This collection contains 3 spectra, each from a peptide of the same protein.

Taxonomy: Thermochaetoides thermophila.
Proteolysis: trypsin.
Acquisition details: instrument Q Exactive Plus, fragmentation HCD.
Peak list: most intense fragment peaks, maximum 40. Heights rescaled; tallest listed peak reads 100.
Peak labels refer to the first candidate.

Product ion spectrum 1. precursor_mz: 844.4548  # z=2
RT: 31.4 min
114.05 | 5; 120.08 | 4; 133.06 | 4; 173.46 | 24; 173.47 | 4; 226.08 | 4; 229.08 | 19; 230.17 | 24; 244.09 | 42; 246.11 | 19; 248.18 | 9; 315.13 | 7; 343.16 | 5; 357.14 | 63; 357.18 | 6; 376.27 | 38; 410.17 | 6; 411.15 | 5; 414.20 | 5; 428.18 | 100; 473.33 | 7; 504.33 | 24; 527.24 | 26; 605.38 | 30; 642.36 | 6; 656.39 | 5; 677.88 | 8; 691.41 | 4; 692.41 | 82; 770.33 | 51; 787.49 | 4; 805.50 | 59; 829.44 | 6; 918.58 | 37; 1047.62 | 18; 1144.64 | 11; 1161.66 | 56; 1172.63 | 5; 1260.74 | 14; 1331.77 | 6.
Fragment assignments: 376.27 y1+ +K(+229.16); 504.33 y2+ +Q; 605.38 y3+ +T; 692.41 y4+ +S; 805.50 y5+ +L; 918.58 y6+ +L; 1047.62 y7+ +E; 1161.66 y8+ +N; 1260.74 y9+ +V; 1331.77 y10+ +A; 114.05 b1+ +(+42.01)-A; 229.08 b2+ +D; 357.14 b3+ +Q; 428.18 b4+ +A; 527.24 b5+ +V; 770.33 b7+ +NE; 787.49 y5-H2O+; 1144.64 y8-NH3+; 410.17 b4-H2O+; 411.15 b4-NH3+; 244.09 internal DQ; 315.13 internal DQA; 343.16 internal VNE; 357.18 internal NEL; 414.20 internal DQAV; 230.17 cleaved tag
Possible identities:
1. (+42.01)-ADQAVNELLSTQK(+229.16) (prob. 99%)

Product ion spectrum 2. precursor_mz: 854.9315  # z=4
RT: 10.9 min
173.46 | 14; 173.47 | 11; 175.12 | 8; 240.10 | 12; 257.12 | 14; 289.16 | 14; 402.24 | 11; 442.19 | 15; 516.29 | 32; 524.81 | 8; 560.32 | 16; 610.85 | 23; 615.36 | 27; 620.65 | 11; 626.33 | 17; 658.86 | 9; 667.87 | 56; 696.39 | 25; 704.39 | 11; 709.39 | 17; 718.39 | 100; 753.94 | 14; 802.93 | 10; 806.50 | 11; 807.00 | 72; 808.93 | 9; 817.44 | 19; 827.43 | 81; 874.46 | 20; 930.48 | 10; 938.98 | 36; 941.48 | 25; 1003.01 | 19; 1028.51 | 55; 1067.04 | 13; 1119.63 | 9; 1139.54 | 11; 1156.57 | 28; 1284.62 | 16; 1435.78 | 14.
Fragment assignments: 175.12 y1+ +R; 289.16 y2+ +N; 402.24 y3+ +L; 516.29 y4+ +N; 615.36 y5+ +V; 827.43 y7+ +PD; 941.48 y8+ +N; 1028.51 y9+ +S; 1156.57 y10+ +Q; 1284.62 y11+ +Q; 524.81 b6++; 1119.63 b7+ +A; 560.32 b7++; 610.85 b8++ +T; 667.87 b9++ +N; 1435.78 b10+ +T; 718.39 b10++; 817.44 b12++ +PT; 874.46 b13++ +N; 938.98 b14++ +E; 1003.01 b15++ +Q; 1067.04 b16++ +Q; 1139.54 y10-NH3+; 658.86 b9-H2O++; 709.39 b10-H2O++; 808.93 b12-NH3++; 930.48 b14-NH3++; 257.12 internal QQ; 442.19 internal PTNE
Possible identities:
1. (+229.16)-K(+229.16)EASSSATNTPTNEQQQQSNPDVNLNR (prob. 99%)

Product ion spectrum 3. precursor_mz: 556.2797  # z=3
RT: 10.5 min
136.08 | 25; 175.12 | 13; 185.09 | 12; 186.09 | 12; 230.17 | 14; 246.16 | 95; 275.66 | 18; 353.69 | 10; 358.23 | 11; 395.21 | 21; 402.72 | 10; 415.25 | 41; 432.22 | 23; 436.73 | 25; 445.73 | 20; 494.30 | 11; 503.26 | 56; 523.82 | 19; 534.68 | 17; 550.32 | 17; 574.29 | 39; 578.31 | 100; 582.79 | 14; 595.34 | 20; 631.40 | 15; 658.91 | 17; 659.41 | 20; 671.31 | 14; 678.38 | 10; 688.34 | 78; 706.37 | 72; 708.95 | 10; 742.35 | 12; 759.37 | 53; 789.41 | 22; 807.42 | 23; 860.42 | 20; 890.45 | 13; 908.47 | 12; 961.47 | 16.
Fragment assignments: 175.12 y1+ +R; 246.16 y2+ +A; 432.22 y4+ +AD; 503.26 y5+ +A; 574.29 y6+ +A; 688.34 y7+ +N; 759.37 y8+ +A; 860.42 y9+ +T; 961.47 y10+ +T; 358.23 b1+ +(+229.16)-Q; 415.25 b2+ +G; 578.31 b3+ +Y; 706.37 b4+ +Q; 807.42 b5+ +T; 908.47 b6+ +T; 671.31 y7-NH3+; 742.35 y8-NH3+; 789.41 b5-H2O+; 890.45 b6-H2O+; 550.32 a3+; 678.38 a4+; 186.09 internal AN; 136.08 Imm-Y; 230.17 cleaved tag
Possible identities:
1. (+229.16)-QGYQTTANAAADAR (prob. 99%)

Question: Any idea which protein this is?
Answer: COP9 signalosome complex subunit 6 (CTHT_0037820, G0S874, Chaetomium thermophilum).

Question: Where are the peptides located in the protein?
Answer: ADQAVNELLSTQK (2-14), KEASSSATNTPTNEQQQQSNPDVNLNR (256-282), QGYQTTANAAADAR (321-334).

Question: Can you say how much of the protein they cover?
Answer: Sequence coverage is 11% (54 of 475 residues).